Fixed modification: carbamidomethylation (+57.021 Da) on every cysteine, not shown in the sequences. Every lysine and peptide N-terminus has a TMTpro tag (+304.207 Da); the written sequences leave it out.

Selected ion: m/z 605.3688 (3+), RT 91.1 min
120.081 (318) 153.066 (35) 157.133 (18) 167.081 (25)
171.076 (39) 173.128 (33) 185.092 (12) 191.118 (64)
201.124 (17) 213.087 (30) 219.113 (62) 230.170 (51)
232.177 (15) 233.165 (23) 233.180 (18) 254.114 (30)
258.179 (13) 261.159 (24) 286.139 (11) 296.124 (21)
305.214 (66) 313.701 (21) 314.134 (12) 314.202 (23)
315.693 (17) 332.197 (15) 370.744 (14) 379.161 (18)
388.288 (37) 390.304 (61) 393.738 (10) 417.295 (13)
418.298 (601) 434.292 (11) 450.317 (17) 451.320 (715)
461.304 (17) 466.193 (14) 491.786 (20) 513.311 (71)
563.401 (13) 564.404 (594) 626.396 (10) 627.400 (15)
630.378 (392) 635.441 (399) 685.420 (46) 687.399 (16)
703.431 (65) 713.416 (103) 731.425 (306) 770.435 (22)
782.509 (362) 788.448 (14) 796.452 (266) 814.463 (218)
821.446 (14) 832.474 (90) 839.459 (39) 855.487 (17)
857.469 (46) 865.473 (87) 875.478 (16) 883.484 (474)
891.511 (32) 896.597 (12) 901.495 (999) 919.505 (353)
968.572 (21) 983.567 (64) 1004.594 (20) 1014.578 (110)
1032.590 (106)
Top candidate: LPDTTSIFALK
Certainty: 99%
Modifications: only the fixed ones; Formula: C72[13C]14H142N14[15N]4O23; Monoisotopic mass: 1813.0846 Da; Intensity explained: 78%; Measured neutral mass: 1813.085 Da; Residues whose order the peaks leave open: P2-D3
Interpreted peaks: 120.081 (immonium F) | 173.128 (int(SI-CO)) | 185.092 (int(PD-CO)) | 191.118 (int(FA-CO)) | 201.124 (int(SI)) | 213.087 (int(PD)) | 219.113 (int(FA)) | 233.165 (int(IF-CO)) | 261.159 (int(IF)) | 296.124 (int(PDT-H2O)) | 305.214 (whole tag) | 314.134 (int(PDT)) | 332.197 (int(IFA)) | 390.304 (a1) | 418.298 (b1) | 434.292 (y1-NH3) | 451.320 (y1) | 564.404 (y2) | 630.378 (b3) | 635.441 (y3) | 703.431 (a4) | 713.416 (b4-H2O) | 731.425 (b4) | 782.509 (y4) | 814.463 (b5-H2O) | 832.474 (b5) | 891.511 (a6) | 901.495 (b6-H2O) | 919.505 (b6) | 1004.594 (a7) | 1014.578 (b7-H2O) | 1032.590 (b7)

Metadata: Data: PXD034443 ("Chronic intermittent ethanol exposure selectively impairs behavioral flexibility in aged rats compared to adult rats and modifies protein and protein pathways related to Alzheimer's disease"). The sample material stems from Rattus norvegicus. The sample: material: hippocampus; time: young adult (8 weeks old at start); tmt mix: ethanol gavage and water gavage rats; fraction: 17. Enzyme: trypsin. Spectra from Q Exactive HF.